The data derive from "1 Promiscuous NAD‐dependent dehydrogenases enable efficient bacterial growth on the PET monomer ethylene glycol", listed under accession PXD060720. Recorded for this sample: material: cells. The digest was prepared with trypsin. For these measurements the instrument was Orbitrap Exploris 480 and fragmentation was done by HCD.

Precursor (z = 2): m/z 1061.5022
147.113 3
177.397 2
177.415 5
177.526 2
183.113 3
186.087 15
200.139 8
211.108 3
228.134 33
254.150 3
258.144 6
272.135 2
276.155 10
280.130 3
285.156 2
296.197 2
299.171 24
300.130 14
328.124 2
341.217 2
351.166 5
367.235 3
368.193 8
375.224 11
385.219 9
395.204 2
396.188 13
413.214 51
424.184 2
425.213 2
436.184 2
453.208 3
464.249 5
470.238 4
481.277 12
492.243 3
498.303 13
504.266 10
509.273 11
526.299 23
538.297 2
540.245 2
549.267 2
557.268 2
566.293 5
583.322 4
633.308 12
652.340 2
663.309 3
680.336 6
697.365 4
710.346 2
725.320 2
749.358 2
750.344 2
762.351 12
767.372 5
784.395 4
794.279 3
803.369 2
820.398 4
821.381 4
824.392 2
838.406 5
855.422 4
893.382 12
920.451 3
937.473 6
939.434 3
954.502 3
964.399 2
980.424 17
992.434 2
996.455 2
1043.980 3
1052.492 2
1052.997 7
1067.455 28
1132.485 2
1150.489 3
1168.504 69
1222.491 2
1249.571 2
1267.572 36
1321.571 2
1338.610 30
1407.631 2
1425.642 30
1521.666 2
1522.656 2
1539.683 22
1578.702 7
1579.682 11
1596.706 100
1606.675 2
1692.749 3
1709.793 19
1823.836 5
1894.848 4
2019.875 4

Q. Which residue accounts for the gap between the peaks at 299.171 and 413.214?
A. gap=114.043; residue=asparagine (N); residue mass=114.043

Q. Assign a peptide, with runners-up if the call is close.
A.
1. INANIGNSAVTSSMEEEVEK - 0.99

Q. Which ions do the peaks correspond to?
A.
  147.113 y1
  276.155 y2
  375.224 y3
  504.266 y4
  633.308 y5
  762.351 y6
  980.424 y8
  1067.455 y9
  1168.504 y10
  1267.572 y11
  1338.610 y12
  1425.642 y13
  1539.683 y14
  1596.706 y15
  1709.793 y16
  1823.836 y17
  228.134 b2
  299.171 b3
  413.214 b4
  526.299 b5
  583.322 b6
  697.365 b7
  784.395 b8
  954.502 b10
  258.144 y2-H2O
  1150.489 y10-H2O
  1249.571 y11-H2O
  1321.571 y12-NH3
  1407.631 y13-H2O
  1521.666 y14-H2O
  1522.656 y14-NH3
  1578.702 y15-H2O
  1579.682 y15-NH3
  1692.749 y16-NH3
  996.455 y19-NH3^2
  211.108 b2-NH3
  395.204 b4-H2O
  396.188 b4-NH3
  509.273 b5-NH3
  566.293 b6-NH3
  680.336 b7-NH3
  767.372 b8-NH3
  838.406 b9-NH3
  937.473 b10-NH3
  200.139 a2
  385.219 a4
  498.303 a5
  1052.492 prec-H2O^2
  1052.997 prec-NH3^2
  186.087 NA internal
  285.156 NIG internal
  300.130 NAN internal

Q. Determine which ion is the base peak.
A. At m/z 1596.706 the ion is y15, which denotes the last 15 residues (GNSAVTSSMEEEVEK), charge 1+.

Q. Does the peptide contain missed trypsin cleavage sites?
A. No site was missed.

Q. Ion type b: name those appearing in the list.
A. b2, b3, b4, b5, b6, b7, b8 and b10.

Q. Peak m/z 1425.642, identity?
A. The peak at m/z 1425.642 is y13: the last 13 residues (SAVTSSMEEEVEK), charge 1+.